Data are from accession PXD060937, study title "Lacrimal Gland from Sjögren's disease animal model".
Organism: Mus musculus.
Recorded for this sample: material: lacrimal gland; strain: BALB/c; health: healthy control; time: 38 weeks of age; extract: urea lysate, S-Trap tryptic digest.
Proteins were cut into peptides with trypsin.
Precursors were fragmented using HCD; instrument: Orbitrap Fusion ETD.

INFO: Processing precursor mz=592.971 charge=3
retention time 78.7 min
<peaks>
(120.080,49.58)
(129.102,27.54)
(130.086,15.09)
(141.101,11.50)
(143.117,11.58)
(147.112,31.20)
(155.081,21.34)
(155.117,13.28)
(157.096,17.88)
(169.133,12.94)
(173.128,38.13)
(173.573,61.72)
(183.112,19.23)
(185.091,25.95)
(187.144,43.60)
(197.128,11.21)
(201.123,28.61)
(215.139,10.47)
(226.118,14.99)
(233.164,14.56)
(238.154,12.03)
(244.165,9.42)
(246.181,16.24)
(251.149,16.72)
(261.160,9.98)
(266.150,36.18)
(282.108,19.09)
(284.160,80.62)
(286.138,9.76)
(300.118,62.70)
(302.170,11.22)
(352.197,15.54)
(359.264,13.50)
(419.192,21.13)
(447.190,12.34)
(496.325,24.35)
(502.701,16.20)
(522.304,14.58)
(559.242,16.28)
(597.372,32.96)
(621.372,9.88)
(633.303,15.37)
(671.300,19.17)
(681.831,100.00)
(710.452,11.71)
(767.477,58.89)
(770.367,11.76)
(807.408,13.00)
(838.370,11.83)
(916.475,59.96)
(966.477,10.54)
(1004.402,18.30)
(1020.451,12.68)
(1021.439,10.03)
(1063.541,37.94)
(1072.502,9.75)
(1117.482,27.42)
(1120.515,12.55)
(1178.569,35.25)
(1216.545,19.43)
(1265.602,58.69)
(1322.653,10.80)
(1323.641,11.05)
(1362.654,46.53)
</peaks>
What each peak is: 147.112 y1, 246.181 y2, 359.264 y3, 496.325 y4, 597.372 y5, 710.452 y6, 767.477 y7, 916.475 y8, 1063.541 y9, 1178.569 y10, 1265.602 y11, 633.303 y11(2+), 1362.654 y12, 681.831 y12(2+), 201.123 b2, 302.170 b3, 129.102 y1-H2O, 130.086 y1-NH3, 183.112 b2-H2O, 284.160 b3-H2O, 173.128 a2, 157.096 internal-PS-CO, 185.091 internal-PS, 187.144 internal-TL-CO, 197.128 internal-TL-H2O, 215.139 internal-TL, 251.149 internal-HL, 282.108 internal-PSD-H2O, 300.118 internal-PSD, 352.197 internal-LTH, 447.190 internal-PSDF, 120.080 imm. F
Match: LSTLPSDFC(mmts)GLTHLVK - high
PTMs: methylthio (MMTS) blocking on C9
Molecular formula: C79H129N19O23S2
Calculated monoisotopic mass: 1775.8950 Da
Intensity explained: 67%
Source protein: Leucine-rich repeat-containing protein 59 (Lrrc59, Q922Q8)
Position in protein: 51-66
Protein's organism: Mus musculus
Residues the ladder does not order: L1-S2